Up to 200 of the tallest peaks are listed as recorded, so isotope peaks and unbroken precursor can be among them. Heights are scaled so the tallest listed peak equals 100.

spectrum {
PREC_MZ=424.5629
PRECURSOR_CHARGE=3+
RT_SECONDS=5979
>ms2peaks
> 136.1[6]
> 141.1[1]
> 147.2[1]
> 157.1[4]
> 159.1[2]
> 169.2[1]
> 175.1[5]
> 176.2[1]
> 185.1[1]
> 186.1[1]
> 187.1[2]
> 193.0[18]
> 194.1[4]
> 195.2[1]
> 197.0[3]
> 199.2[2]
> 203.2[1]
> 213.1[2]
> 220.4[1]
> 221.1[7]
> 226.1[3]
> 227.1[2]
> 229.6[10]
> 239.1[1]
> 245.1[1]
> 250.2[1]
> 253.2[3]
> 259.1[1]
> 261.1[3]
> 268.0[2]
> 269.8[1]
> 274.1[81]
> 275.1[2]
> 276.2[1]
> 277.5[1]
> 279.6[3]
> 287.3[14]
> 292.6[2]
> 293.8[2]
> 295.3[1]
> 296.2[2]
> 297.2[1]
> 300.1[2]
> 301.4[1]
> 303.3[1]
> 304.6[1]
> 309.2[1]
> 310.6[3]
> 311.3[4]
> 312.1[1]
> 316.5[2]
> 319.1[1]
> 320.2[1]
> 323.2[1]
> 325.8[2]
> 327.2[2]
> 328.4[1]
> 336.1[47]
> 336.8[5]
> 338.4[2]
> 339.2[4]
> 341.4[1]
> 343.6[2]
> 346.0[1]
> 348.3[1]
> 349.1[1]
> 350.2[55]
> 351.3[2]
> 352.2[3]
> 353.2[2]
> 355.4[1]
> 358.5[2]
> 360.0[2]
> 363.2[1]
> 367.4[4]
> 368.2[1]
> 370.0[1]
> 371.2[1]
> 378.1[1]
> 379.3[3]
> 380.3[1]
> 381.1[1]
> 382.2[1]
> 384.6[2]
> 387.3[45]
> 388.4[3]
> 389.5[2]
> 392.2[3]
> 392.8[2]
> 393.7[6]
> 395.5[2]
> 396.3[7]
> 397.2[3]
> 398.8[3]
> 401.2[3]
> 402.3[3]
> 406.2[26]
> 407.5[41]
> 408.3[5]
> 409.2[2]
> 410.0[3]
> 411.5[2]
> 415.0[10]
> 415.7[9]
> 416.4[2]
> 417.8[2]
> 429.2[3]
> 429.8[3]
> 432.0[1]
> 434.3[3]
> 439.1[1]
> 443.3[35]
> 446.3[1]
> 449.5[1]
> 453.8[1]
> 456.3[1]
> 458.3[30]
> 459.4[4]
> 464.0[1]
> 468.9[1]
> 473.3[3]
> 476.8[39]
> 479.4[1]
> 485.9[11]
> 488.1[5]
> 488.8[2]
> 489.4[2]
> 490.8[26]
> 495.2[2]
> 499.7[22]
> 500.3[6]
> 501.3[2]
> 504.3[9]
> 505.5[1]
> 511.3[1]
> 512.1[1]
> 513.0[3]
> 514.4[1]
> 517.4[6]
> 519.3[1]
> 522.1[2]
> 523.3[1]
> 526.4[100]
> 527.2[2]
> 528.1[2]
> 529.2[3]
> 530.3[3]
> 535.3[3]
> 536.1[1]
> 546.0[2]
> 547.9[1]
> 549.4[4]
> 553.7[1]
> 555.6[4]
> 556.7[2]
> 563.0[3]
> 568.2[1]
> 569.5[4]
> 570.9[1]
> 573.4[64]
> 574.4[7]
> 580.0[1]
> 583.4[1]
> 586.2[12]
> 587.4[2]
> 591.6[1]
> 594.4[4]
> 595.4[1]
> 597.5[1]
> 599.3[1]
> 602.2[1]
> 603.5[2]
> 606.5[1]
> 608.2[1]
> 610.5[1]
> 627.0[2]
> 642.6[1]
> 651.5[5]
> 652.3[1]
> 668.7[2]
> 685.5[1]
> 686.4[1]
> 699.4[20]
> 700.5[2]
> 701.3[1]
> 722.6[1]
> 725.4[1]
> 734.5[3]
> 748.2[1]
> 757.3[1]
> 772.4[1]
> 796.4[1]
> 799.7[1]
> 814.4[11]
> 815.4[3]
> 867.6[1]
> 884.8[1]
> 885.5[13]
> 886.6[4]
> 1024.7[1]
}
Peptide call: GYDHILDAIVR [0.99]
PTMs: none | Calculated mass: 1270.6670 Da | Explained intensity: 63% | Bond coverage: 9 of 10 | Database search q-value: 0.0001 | Source protein: Uncharacterized methyltransferase YrrT (yrrT, O32029) | Location: 33-43 | Order not fixed by the main ion series: G1-Y2
Ion assignments: 136.1 is imm. Y, 157.1 is y1-18, 175.1 is y1, 193.0 is a2, 221.1 is b2, 229.6 is y4^2, 274.1 is y2, 287.3 is y5^2, 336.1 is b3, 350.2 is b6^2, 387.3 is y3, 388.4 is y3 M+1, 407.5 is b7^2, 443.3 is b8^2, 458.3 is y4, 459.4 is y4 M+1, 473.3 is b4, 490.8 is b9-18^2, 499.7 is b9^2, 526.4 is y9^2, 549.4 is b10^2, 573.4 is y5, 574.4 is y5 M+1, 586.2 is b5, 587.4 is b5 M+1, 699.4 is b6, 700.5 is b6 M+1, 814.4 is b7, 815.4 is b7 M+1, 885.5 is b8, 886.6 is b8 M+1

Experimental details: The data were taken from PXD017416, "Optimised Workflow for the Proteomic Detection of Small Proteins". This sample is of Bacillus subtilis subsp. subtilis str. 168 origin. Experimental condition: strain: 168 trp+; material: cells; extract: trypsin digest; method: LTQ Orbitrap Elite, CID. The digestion used trypsin. Method used for fragmentation: CID. Fragment masses are of low resolution, good to about 0.5 m/z.